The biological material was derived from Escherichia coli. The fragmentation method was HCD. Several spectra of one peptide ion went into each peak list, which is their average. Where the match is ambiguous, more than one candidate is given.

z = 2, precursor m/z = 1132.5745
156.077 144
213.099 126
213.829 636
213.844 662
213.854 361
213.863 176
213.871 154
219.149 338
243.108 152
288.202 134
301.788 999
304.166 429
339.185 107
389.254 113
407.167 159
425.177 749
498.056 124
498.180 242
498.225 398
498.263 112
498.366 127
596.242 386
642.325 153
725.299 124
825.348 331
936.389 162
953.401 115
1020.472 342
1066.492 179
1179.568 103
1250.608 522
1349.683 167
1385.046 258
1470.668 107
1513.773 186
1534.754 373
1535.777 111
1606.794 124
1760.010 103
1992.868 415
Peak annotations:
156.077  y1+
213.099  y2+
219.149  a2+
243.108  int. NQ
304.166  b3+
407.167  y4-H2O+
425.177  y4+
596.242  y6+
642.325  b6-NH3+
825.348  y8+
936.389  y9-NH3+
953.401  y9+
1066.492  y10+
1179.568  y11+
1250.608  y12+
1349.683  y13+
1534.754  y15+
1535.777  y15+ iso1
Rank 1: FVGINQAGQVALLQTQGNPDGH
Confidence: almost certain, 99%
Mods: none
Molecular formula: C98H154N30O32
Monoisotopic mass: 2263.1345 Da
From protein: Phospho-2-dehydro-3-deoxyheptonate aldolase, Tyr-sensitive (aroF, P00888)
Residues: 210-231
Organism: Escherichia coli
Residues whose order the peaks leave open: F1-G3, I4-A7, G8-Q9, T15-Q16, G17-N18, P19-D20